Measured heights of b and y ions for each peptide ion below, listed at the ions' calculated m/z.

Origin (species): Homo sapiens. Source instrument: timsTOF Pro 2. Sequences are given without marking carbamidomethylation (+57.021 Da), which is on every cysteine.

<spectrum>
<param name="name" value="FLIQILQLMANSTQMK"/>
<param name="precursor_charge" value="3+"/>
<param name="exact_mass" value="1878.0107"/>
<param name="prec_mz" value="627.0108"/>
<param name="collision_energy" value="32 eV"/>
<mz_values>261.160 502.302 507.260 594.292 615.386 708.334 728.471 779.372 856.529 910.412 969.613 1023.496 1151.555 1264.639</mz_values>
<intensity_values>48.0 70.8 100.0 40.9 78.8 66.2 52.7 35.4 70.1 33.9 44.1 33.1 60.6 46.5</intensity_values>
<label>"b2" "b4" "y4" "y5" "b5" "y6" "b6" "y7" "b7" "y8" "b8" "y9" "y10" "y11"</label>
</spectrum>

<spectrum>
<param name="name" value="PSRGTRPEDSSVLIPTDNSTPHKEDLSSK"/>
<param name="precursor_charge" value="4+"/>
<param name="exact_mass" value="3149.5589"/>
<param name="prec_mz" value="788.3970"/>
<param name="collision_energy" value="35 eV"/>
<mz_values>520.772 585.779 614.812 635.313 671.833 678.330 748.397 806.425 828.397 884.939 904.961 1040.537 1056.022 1141.585 1655.787</mz_values>
<intensity_values>54.5 58.4 47.2 6.7 39.9 100.0 49.4 28.1 51.7 31.5 46.6 30.3 69.1 50.6 14.1</intensity_values>
<label>"y9^2" "b11^2" "y11^2" "b12^2" "y12^2" "y6" "b14^2" "y7" "y15^2" "y16^2" "b17^2" "y9" "b20^2" "y10" "y15"</label>
</spectrum>

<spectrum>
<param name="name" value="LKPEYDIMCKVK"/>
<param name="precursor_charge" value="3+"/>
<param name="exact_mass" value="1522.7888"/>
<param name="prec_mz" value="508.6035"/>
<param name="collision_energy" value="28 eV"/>
<mz_values>373.690 374.276 389.719 447.233 468.282 528.764 534.307 593.286 631.345 641.812 665.347 705.860 746.372 778.431 859.456 893.458 1056.522 1150.527 1185.564</mz_values>
<intensity_values>37.6 28.0 38.4 14.7 26.3 100.0 27.2 33.0 3.2 30.6 31.2 29.2 32.7 15.3 18.5 15.6 12.1 16.8 23.7</intensity_values>
<label>"b6^2" "y3" "y6^2" "y7^2" "b4" "y8^2" "y4" "y9^2" "b5" "y10^2" "y5" "y11^2" "b6" "y6" "b7" "y7" "y8" "b9" "y9"</label>
</spectrum>

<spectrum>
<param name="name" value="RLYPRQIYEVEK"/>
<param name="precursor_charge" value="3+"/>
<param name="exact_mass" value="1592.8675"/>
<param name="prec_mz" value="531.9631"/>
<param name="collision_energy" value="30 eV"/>
<mz_values>276.155 433.256 464.280 504.266 530.309 532.790 545.811 610.333 659.867 662.848 667.330 686.410 719.390 724.388 780.414 814.468 908.472</mz_values>
<intensity_values>20.2 21.8 38.2 33.1 25.6 36.3 31.2 74.8 44.2 32.5 17.0 60.0 51.1 100.0 20.8 33.8 17.0</intensity_values>
<label>"y2" "b3" "b7^2" "y4" "b4" "y8^2" "b8^2" "b9^2" "b10^2" "y10^2" "y5" "b5" "y11^2" "b11^2" "y6" "b6" "y7"</label>
</spectrum>

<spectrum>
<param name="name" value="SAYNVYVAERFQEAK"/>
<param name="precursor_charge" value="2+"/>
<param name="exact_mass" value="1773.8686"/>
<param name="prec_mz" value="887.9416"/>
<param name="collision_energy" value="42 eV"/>
<mz_values>322.140 347.193 436.183 535.251 622.320 698.314 778.421 978.500 1077.569 1240.632 1300.632 1453.743 1557.733</mz_values>
<intensity_values>57.5 56.5 4.5 32.5 42.5 41.0 25.5 34.0 20.5 100.0 42.5 35.5 30.0</intensity_values>
<label>"b3" "y3" "b4" "b5" "y5" "b6" "y6" "y8" "y9" "y10" "b11" "y12" "b13"</label>
</spectrum>

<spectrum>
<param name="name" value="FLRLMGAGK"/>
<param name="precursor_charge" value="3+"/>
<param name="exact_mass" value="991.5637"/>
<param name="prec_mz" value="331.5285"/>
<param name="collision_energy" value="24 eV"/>
<mz_values>332.193 366.713 417.261 423.255 463.233 530.345 576.317 661.385 718.407 732.419</mz_values>
<intensity_values>35.5 100.0 78.1 51.5 60.9 34.3 39.6 56.8 38.5 32.0</intensity_values>
<label>"y4" "y7^2" "b3" "y8^2" "y5" "b4" "y6" "b5" "b6" "y7"</label>
</spectrum>

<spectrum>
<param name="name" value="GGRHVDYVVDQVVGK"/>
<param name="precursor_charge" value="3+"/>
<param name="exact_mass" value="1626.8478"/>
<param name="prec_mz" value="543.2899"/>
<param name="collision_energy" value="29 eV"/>
<mz_values>204.134 254.143 271.151 303.203 311.656 372.716 393.188 402.271 408.210 442.722 492.257 503.782 507.279 530.330 549.770 613.799 622.306 645.357 663.333 679.359 744.425 757.410 785.369 843.493 884.437 983.506 1006.557 1098.533 1121.584 1226.591</mz_values>
<intensity_values>23.7 54.7 44.2 54.0 79.8 37.8 92.4 45.7 65.8 65.5 37.4 38.1 28.8 35.3 49.6 54.7 60.1 77.7 40.6 21.6 100.0 38.8 37.4 68.4 45.3 19.4 34.5 15.5 7.6 28.4</intensity_values>
<label>"y2" "b5^2" "b3" "y3" "b6^2" "y7^2" "b7^2" "y4" "b4" "b8^2" "b9^2" "y9^2" "b5" "y5" "b10^2" "b11^2" "b6" "y6" "b12^2" "y12^2" "y7" "y13^2" "b7" "y8" "b8" "b9" "y9" "b10" "y10" "b11"</label>
</spectrum>

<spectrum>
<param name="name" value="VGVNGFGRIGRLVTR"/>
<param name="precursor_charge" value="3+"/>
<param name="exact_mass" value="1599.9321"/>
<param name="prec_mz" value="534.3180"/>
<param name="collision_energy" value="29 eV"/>
<mz_values>407.767 488.319 557.317 587.862 616.373 673.394 701.442 713.917 722.928 751.439 900.505</mz_values>
<intensity_values>54.8 45.1 44.7 45.6 48.0 100.0 34.0 91.3 50.0 55.3 28.6</intensity_values>
<label>"y7^2" "y4" "b11^2" "y10^2" "y11^2" "y12^2" "y6" "b14^2" "y13^2" "y14^2" "b9"</label>
</spectrum>

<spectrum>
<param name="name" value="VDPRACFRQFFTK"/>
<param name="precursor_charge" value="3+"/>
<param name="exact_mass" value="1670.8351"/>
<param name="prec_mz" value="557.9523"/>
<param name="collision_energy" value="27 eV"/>
<mz_values>215.103 248.160 395.229 487.266 501.751 542.297 567.282 602.800 639.314 670.356 680.851 712.848 729.377 763.372</mz_values>
<intensity_values>25.2 45.6 23.3 100.0 39.8 21.2 30.2 28.9 16.4 24.1 14.1 76.4 39.3 51.2</intensity_values>
<label>"b2" "y2" "y3" "y7^2" "b8^2" "y4" "y8^2" "y9^2" "b10^2" "y5" "y10^2" "b11^2" "y11^2" "b12^2"</label>
</spectrum>

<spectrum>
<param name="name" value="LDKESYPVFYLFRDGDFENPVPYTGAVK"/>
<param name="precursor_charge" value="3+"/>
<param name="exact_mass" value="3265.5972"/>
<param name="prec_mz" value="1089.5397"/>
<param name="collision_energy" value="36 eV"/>
<mz_values>735.404 931.525 1111.526 1168.547 1174.610 1266.134 1391.182</mz_values>
<intensity_values>55.6 82.4 98.1 92.6 21.3 100.0 71.3</intensity_values>
<label>"y7" "y9" "b18^2" "b19^2" "y11" "y22^2" "y24^2"</label>
</spectrum>

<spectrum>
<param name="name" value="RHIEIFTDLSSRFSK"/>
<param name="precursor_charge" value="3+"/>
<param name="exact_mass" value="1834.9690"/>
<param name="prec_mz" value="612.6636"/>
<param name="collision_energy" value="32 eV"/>
<mz_values>268.651 269.161 325.193 356.193 398.727 407.251 412.735 449.251 470.248 506.764 520.772 536.294 537.314 563.306 594.306 606.822 624.346 649.378 650.848 711.378 728.389 771.912 796.446 801.923 824.462 840.441 845.439 897.494 939.489 1012.521 1040.537 1187.605 1300.690 1542.816</mz_values>
<intensity_values>59.0 31.2 37.9 34.5 39.2 28.9 33.0 20.3 24.8 73.7 53.0 49.6 22.0 24.6 32.1 20.5 46.6 91.8 49.1 100.0 20.5 14.7 55.2 28.0 61.0 24.6 18.8 22.8 44.6 21.3 36.4 27.8 14.9 15.7</intensity_values>
<label>"b4^2" "y4^2" "b5^2" "y6^2" "b6^2" "b3" "y7^2" "b7^2" "y8^2" "b8^2" "y9^2" "b4" "y4" "b9^2" "y10^2" "b10^2" "y5" "b5" "y11^2" "y6" "b12^2" "y13^2" "b6" "b13^2" "y7" "y14^2" "b14^2" "b7" "y8" "b8" "y9" "y10" "y11" "y13"</label>
</spectrum>